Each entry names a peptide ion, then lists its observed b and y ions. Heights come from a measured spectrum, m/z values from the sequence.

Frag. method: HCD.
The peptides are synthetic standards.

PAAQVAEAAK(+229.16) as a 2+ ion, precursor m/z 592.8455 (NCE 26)
169.097 15 b2
240.134 22 b3
368.193 46 b4
376.276 38 y1
447.313 36 y2
467.261 39 b5
518.350 29 y3
538.298 17 b6
647.393 46 y4
667.341 21 b7
718.430 100 y5
738.378 30 b8
809.415 19 b9
817.498 39 y6

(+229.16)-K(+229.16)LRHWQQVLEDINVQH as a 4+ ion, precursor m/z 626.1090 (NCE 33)
156.077 100 y1
284.135 7 y2
294.218 2 b1²⁺
383.204 3 y3
393.922 1 b5³⁺
428.810 2 b3²⁺
436.608 12 b6³⁺
479.294 47 b7³⁺
497.247 5 y4
512.317 32 b8³⁺
550.012 12 b9³⁺
587.428 2 b1
590.379 3 b5²⁺
593.026 12 b10³⁺
610.331 6 y5
631.368 64 b11³⁺
654.409 17 b6²⁺
669.063 5 b12³⁺
707.077 13 b13³⁺
718.438 26 b7²⁺
725.358 4 y6
740.100 4 b14³⁺
767.972 19 b8²⁺
824.514 6 b9²⁺
854.400 6 y7
889.036 5 b10²⁺
946.549 31 b11²⁺
967.484 4 y8
1003.091 4 b12²⁺
1060.112 13 b13²⁺

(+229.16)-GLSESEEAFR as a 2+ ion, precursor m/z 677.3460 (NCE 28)
175.119 83 y1
287.192 20 b1
322.187 10 y2
393.224 100 y3
400.276 27 b2
487.308 7 b3
522.267 59 y4
616.350 51 b4
651.310 6 y5
703.382 12 b5
738.342 50 y6
832.425 54 b6
867.384 7 y7
954.416 27 y8
961.468 68 b7
1032.505 48 b8
1067.500 10 y9
1179.573 34 b9

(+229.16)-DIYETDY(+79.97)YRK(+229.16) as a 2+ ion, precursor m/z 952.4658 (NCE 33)
345.197 100 b1
376.276 47 y1
458.281 57 b2
532.377 9 y2
577.776 4 y6²⁺
621.345 30 b3
695.440 5 y3
723.829 9 y8²⁺
750.387 42 b4
764.832 24 b9²⁺
780.371 71 y9²⁺
851.435 7 b5
938.470 57 y4
966.462 60 b6
1053.497 6 y5
1154.544 19 y6
1283.587 6 y7
1446.650 8 y8
1559.734 7 y9